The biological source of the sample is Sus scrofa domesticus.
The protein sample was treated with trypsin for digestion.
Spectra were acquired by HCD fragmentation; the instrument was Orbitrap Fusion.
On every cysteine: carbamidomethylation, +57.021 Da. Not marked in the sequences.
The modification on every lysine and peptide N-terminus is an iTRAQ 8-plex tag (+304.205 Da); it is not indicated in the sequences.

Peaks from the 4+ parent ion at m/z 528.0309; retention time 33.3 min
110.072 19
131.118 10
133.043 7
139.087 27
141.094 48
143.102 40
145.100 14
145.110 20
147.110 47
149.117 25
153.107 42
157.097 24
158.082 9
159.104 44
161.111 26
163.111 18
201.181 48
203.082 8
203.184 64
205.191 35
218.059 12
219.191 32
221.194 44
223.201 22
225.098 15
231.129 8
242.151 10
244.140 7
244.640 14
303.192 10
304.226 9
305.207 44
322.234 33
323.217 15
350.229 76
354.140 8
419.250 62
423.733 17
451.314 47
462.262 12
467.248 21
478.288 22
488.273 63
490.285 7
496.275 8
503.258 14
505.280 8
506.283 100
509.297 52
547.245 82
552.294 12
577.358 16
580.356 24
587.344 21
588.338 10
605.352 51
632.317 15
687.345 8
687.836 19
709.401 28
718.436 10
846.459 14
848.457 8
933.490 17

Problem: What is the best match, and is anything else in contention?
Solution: NSVLQCGISHEEK
Conf.: confident

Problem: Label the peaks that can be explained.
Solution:
110.072  imm H
133.043  imm C(cam)
354.140  int(SHE)
419.250  b1
423.733  y4 2+
451.314  y1
467.248  y5 2+
478.288  a2
488.273  b2-H2O
506.283  b2
552.294  y7 2+
577.358  a3
580.356  y2
587.344  b3-H2O
605.352  b3
632.317  y8 2+
687.345  y9-H2O 2+
687.836  y9-NH3 2+
709.401  y3
718.436  b4
846.459  y4
933.490  y5

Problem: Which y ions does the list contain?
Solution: y1, y2, y3, y4, y5, y7 and y8.

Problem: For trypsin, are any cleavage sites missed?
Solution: No missed cleavages.